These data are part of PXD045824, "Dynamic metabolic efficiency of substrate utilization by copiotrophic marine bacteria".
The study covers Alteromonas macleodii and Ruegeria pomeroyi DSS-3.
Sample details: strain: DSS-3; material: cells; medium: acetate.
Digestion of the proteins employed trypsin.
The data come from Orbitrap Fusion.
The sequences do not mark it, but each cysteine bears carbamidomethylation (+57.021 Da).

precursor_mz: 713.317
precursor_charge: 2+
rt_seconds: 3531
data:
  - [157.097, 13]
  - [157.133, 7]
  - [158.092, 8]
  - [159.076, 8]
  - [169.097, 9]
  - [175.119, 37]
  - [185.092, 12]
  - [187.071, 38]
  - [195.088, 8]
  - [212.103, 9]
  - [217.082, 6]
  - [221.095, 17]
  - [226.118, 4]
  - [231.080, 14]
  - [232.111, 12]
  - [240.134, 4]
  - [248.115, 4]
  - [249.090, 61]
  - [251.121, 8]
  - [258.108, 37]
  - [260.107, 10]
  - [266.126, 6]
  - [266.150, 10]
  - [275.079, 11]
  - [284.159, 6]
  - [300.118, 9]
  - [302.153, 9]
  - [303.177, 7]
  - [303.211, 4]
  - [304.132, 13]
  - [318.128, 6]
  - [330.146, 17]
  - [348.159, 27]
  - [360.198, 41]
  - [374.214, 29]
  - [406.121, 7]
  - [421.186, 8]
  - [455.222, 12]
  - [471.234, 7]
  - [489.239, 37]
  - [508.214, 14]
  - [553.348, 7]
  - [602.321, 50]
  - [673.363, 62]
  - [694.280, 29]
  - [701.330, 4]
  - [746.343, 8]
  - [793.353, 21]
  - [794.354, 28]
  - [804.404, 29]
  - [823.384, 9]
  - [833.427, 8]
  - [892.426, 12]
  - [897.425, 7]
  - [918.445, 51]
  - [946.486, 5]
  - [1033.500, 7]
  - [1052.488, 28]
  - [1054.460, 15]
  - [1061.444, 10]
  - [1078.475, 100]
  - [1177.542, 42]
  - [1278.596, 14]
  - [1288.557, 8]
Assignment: M(ox)TVCNMAIEGGAR (99%)
Molecular formula: C55H96N18O20S3; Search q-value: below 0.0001; Order not fixed by the main ion series: G11-A12
Fragment matches: y1 +R (175.119); y3 +GA (303.177); y4 +G (360.198); y5 +E (489.239); y6 +I (602.321); y7 +A (673.363); y8 +M (804.404); y9 +N (918.445); y10 +C (1078.475); y11 +V (1177.542); y12 +T (1278.596); b2 +M(ox)T (249.090); b3 +V (348.159); y1-NH3 (158.092); y5-H2O (471.234); y10-NH3 (1061.444); b2-CH4SO (185.092); b2-H2O (231.080); b3-CH4SO (284.159); b3-H2O (330.146); a2 (221.095); internal-VC-CO (232.111); internal-VC (260.107); internal-CN (275.079); internal-CNM (406.121)
Likely interfering peptide: GEALCVVGESGCGK (2+, m/z 711.82): b2 (187.071); b3 (258.108); y4 (421.186); y5 (508.214); y7 (694.280); y8 (793.353)